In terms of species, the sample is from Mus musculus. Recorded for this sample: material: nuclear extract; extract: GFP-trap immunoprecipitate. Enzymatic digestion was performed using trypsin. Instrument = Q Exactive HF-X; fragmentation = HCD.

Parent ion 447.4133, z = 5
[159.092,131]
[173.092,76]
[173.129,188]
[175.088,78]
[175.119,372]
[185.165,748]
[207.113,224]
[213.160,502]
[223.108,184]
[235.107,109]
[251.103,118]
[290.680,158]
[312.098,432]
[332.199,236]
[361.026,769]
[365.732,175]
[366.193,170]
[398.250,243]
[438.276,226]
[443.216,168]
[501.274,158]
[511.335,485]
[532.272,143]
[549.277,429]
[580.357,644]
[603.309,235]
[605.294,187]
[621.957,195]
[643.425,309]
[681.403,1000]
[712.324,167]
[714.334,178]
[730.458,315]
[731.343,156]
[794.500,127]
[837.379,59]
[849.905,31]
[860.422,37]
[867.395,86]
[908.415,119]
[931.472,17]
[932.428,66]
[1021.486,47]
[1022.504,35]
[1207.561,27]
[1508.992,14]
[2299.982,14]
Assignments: 175.119 is y1, 207.113 is a2, 443.216 is y3, 159.092 is imm(W), 908.415 is y7, 235.107 is b2, 837.379 is y6, 1021.486 is y8, 849.905 is y13-NH3++, 1207.561 is y9
Peptide candidates:
* YAADPQDKHWLAEQHHMR (prob. 0.90)
Mods: none
Theoretical neutral mass: 2232.0283 Da
Precursor mass error: +0.8 ppm
Bonds covered: 7 of 17
From protein: Deoxynucleotidyltransferase terminal-interacting protein 1 (Dnttip1, Q99LB0)
Location: 241-258
Order taken from the database: Y1-A2, A3-H9, E13-H15, H16-M17